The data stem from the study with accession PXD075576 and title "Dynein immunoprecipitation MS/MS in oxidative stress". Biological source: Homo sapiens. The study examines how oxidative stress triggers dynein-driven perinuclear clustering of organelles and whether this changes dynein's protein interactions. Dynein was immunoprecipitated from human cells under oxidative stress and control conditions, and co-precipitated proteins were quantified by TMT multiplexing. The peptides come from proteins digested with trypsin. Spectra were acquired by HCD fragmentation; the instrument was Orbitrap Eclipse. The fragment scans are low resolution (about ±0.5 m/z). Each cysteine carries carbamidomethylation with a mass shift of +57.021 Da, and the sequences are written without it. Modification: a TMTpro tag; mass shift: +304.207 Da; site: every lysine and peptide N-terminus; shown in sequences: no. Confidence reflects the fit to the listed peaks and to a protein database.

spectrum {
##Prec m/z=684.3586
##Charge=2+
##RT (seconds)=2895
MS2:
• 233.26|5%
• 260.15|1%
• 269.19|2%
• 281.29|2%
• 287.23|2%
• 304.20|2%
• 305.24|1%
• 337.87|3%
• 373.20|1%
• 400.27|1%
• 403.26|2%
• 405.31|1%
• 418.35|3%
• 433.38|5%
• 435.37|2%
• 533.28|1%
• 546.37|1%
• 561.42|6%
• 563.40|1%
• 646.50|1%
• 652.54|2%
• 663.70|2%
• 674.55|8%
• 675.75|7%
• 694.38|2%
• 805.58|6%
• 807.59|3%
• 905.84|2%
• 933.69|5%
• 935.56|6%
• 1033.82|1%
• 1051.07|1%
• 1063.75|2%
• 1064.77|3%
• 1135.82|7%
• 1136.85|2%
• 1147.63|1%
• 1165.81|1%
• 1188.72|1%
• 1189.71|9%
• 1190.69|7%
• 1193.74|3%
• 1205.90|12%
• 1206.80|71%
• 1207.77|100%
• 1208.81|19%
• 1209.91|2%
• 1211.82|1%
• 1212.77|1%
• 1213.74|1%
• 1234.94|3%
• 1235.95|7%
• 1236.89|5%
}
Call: QQLMQMER
Estimated probability: 90%
Runners-up: none close
PTMs: only the fixed ones; Elemental formula: C50[13C]7H99N15[15N]2O17S2; Share of listed intensity explained: 14%; Stretches of unproven order: none
Marked peaks:
418.35  y3-17
433.38  b1
435.37  y3
561.42  b2
674.55  b3
694.38  y5
805.58  b4
807.59  y6
933.69  b5
935.56  y7
1064.77  b6
1193.74  b7